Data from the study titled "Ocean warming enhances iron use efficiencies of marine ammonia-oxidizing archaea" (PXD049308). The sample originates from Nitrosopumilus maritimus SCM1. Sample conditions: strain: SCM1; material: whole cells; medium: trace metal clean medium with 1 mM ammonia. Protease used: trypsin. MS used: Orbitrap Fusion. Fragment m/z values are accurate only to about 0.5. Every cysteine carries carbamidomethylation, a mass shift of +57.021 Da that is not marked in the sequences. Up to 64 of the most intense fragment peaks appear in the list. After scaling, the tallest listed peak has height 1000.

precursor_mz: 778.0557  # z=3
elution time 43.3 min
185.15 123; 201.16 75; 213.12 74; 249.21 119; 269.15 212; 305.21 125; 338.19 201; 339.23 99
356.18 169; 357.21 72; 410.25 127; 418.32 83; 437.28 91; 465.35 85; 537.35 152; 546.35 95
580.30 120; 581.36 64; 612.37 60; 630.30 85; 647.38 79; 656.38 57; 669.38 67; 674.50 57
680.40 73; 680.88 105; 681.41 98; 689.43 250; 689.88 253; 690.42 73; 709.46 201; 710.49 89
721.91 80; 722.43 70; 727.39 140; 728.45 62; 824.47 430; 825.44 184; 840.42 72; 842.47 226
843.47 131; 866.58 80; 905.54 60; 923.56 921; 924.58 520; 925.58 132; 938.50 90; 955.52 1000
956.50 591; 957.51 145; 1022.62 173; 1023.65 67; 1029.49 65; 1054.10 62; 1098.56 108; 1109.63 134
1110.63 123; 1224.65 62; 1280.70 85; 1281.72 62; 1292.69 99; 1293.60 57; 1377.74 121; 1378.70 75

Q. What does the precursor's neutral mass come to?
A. 2331.145 Da, which is the difference m/z − 1.00728 multiplied by 3.

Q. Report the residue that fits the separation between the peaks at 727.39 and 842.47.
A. The gap amounts to 115.08; the matching residue is aspartate (D) at residue mass 115.03.

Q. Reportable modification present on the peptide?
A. Negative.

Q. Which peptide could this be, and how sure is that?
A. DPPGNVFDIPGNSVVDYQLSAK (almost certain)

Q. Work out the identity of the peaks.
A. 305.21 [y3], 418.32 [y4], 546.35 [y5], 709.46 [y6], 824.47 [y7], 923.56 [y8], 1022.62 [y9], 1280.70 [y12], 1377.74 [y13], 689.43 [y13 2+], 213.12 [b2], 580.30 [b6], 727.39 [b7], 842.47 [b8], 955.52 [b9], 201.16 [y2-NH3], 905.54 [y8-H2O], 680.40 [y13-H2O 2+], 938.50 [b9-NH3], 1292.69 [b13-H2O], 185.15 [a2], 1109.63 [y10 or b11], 710.49 [y6 isotope], 728.45 [b7 isotope], 843.47 [b8 isotope], 924.58 [y8 isotope], 956.50 [b9 isotope], 1023.65 [y9 isotope], 1281.72 [y12 isotope], 1378.70 [y13 isotope]

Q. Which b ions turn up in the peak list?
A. b2, b6, b7, b8 and b9.

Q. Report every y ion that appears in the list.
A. y3, y4, y5, y6, y7, y8, y9, y12 and y13.

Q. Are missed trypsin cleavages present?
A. No site was missed.

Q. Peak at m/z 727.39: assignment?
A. The signal at m/z 727.39 corresponds to b7, namely the first 7 residues (DPPGNVF), charge 1+.